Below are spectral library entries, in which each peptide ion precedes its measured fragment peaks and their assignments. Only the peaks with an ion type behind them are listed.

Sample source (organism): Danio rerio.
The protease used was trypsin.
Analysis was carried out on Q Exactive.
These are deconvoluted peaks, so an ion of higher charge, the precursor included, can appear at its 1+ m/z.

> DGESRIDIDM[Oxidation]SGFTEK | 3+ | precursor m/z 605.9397
```text
[102.055 545] <immonium E>
[120.081 999] <immonium F>
[129.102 685] <y1-18>
[130.086 353] <y1-17>
[145.061 392] <a2>
[147.113 687] <y1>
[173.055 267] <b2>
[258.145 154] <y2-18>
[276.156 216] <y2>
[292.126 171] <int. SGF>
[325.662 172] <y6-18^2>
[377.203 250] <y3>
[472.250 149] <int. SRID>
[581.293 392] <y5>
[658.311 232] <b6>
[668.322 681] <y6>
[755.330 226] <b7-18>
[773.341 844] <b7>
[815.355 172] <y7>
[886.420 171] <b8>
[930.390 160] <y8>
[983.461 601] <b9-18>
[1001.458 210] <b9>
[1514.714 306] <y13>
```
P(correct): 99%

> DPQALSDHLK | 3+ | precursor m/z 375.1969
```text
[101.071 240] <immonium Q>
[110.071 352] <immonium H>
[129.102 799] <y1-18>
[130.086 466] <y1-17>
[147.113 999] <y1>
[185.092 399] <a2>
[195.076 112] <b2-18>
[213.086 124] <b2>
[260.197 294] <y2>
[297.155 102] <int. PQA>
[300.160 105] <y5^2>
[340.125 187] <int. SDH>
[397.256 138] <y3>
[447.246 105] <y8-18^2>
[453.208 110] <int. LSDH>
[512.283 175] <y4>
[581.302 100] <y5-18>
[599.313 595] <y5>
[712.395 266] <y6>
[894.471 264] <y8-17>
[991.524 156] <y9-17>
[1008.547 391] <y9>
```
P(correct): 99%

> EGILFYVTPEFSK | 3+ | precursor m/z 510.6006
```text
[102.055 92] <a1>
[120.081 999] <immonium F>
[129.102 149] <y1-18>
[130.086 73] <y1-17>
[136.076 574] <immonium Y>
[143.118 45] <int. GI-28>
[147.113 145] <y1>
[171.113 47] <int. GI>
[173.128 462] <int. VT-28>
[187.072 36] <b2>
[199.107 97] <int. TP>
[201.123 217] <int. VT>
[227.102 140] <int. PE>
[233.164 93] <int. LF-28>
[234.145 89] <y2>
[235.144 59] <int. YV-28>
[261.160 108] <int. LF>
[263.140 41] <int. YV>
[284.196 33] <int. GIL>
[300.155 73] <b3>
[328.149 33] <int. TPE>
[354.681 47] <y6^2>
[374.171 59] <int. PEF>
[381.213 226] <y3>
[395.231 147] <b4-18>
[461.203 45] <int. PEFS>
[542.297 81] <b5-18>
[560.308 55] <b5>
[607.307 793] <y5>
[708.354 300] <y6>
[789.411 43] <y7-18>
[807.423 84] <y7>
```
P(correct): 99%

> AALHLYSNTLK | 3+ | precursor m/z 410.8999
```text
[110.072 999] <immonium H>
[115.087 397] <a2>
[129.102 666] <y1-18>
[130.086 338] <y1-17>
[136.076 892] <immonium Y>
[143.081 149] <b2>
[147.113 545] <y1>
[260.198 95] <y2>
[322.188 265] <int. ALH>
[361.243 104] <y3>
[364.235 103] <int. LHL>
[562.318 111] <y5>
[725.382 337] <y6>
[838.462 391] <y7>
[975.522 460] <y8>
```
P(correct): 99%